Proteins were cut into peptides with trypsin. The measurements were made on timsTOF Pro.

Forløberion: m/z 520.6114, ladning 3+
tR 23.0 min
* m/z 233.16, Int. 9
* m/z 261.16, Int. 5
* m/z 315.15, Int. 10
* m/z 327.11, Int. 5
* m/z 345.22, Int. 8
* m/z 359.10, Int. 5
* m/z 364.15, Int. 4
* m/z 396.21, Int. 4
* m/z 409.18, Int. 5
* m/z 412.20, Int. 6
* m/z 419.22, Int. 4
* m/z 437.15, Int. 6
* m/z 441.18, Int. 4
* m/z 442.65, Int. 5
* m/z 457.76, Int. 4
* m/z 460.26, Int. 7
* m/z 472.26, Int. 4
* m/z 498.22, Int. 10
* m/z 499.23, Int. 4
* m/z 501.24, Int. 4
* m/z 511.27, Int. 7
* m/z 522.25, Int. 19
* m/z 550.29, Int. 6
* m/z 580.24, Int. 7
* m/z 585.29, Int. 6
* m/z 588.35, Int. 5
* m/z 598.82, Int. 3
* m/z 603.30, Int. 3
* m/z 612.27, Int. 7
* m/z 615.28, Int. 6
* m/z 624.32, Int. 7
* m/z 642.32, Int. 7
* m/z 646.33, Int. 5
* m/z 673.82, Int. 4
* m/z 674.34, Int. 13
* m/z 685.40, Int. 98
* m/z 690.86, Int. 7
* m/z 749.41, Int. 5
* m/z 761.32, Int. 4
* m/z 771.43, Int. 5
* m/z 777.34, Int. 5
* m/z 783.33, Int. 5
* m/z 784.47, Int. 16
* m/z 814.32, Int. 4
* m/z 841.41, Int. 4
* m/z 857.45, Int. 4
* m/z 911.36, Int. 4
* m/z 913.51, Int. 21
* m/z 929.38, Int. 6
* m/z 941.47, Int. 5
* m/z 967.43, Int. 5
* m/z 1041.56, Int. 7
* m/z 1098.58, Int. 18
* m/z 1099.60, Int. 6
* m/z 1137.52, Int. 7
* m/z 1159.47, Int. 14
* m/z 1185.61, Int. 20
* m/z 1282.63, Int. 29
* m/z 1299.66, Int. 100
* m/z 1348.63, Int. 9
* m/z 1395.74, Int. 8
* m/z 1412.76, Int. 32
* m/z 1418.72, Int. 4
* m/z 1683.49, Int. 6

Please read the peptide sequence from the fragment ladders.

The neutral mass of the precursor (m/z 520.6114, 3+) is 1558.812 Da.

y-ion series, C-terminus onward, starting at 19.018 (water plus a proton):
y? 345.22: +326.20 = a gap (residues unknown)
y? 460.26: +115.04 = D
y? 588.35: +128.09 = K
y? 685.40: +97.05 = P
y? 784.47: +99.07 = V
y? 913.51: +129.04 = E
y? 1041.56: +128.05 = Q
y? 1098.58: +57.02 = G
y? 1185.61: +87.03 = S
y? 1299.66: +114.05 = N
y? 1412.76: +113.10 = L/I
Gap between the last y ion and the whole peptide (MH+): 147.06 = F

These steps get as far as FLNSGQEVPKD<326.20>, leaving the gaps open. L is written for L/I.

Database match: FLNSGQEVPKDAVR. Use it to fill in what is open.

326.20: AVR, 326.207 by calculation
Whole peptide: calculated 1558.810 Da, measured 1558.812.

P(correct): 99%
Annotation: 233.16 = a2 | 261.16 = b2 | 345.22 = y3 | 460.26 = y4 | 501.24 = b5-H2O | 588.35 = y5 | 685.40 = y6 | 784.47 = y7 | 913.51 = y8 | 1041.56 = y9 | 1098.58 = y10 | 1185.61 = y11 | 1282.63 = y12-NH3 | 1299.66 = y12 | 1395.74 = y13-NH3 | 1412.76 = y13